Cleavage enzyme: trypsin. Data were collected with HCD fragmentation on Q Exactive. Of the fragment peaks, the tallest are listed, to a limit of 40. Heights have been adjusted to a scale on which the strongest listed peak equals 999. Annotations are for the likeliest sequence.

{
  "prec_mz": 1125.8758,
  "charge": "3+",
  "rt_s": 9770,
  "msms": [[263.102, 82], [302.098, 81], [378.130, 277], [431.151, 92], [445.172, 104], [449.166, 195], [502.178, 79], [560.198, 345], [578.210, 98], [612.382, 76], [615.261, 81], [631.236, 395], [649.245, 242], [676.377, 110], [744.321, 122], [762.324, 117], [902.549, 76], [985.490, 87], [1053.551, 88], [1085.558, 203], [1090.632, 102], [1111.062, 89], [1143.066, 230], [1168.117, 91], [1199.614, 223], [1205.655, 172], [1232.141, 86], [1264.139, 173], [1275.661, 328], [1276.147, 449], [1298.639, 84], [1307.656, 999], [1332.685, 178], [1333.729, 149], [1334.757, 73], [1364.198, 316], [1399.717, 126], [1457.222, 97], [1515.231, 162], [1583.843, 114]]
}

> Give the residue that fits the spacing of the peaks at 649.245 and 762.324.
A residue mass of 113.084, that of leucine or isoleucine (L/I), matches the observed gap of 113.079.

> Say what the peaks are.
676.38 y(5) | 902.55 y(7) | 1090.63 y(9) | 1205.66 y(10) | 1333.73 y(11) | 1583.84 y(13) | 985.49 y(16)++ | 1085.56 y(18)++ | 1143.07 y(19)++ | 1199.61 y(20)++ | 1264.14 y(21)++ | 1307.66 y(22)++ | 1364.20 y(23)++ | 1399.72 y(24)++ | 1457.22 y(25)++ | 578.21 b(5) | 649.25 b(6) | 762.32 b(7) | 612.38 y(5)-CH4SO | 1053.55 y(18)-CH4SO++ | 1232.14 y(21)-CH4SO++ | 1298.64 y(22)-H2O++ | 445.17 b(4)-H2O | 560.20 b(5)-H2O | 631.24 b(6)-H2O | 744.32 b(7)-H2O | 263.10 int(FD) | 302.10 int(DDA) | 378.13 int(FDD) | 449.17 int(AFDD)

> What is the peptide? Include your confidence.
* EAFDDAISELDSLQEESYKDSTLIM[Oxidation]QLLR (secure)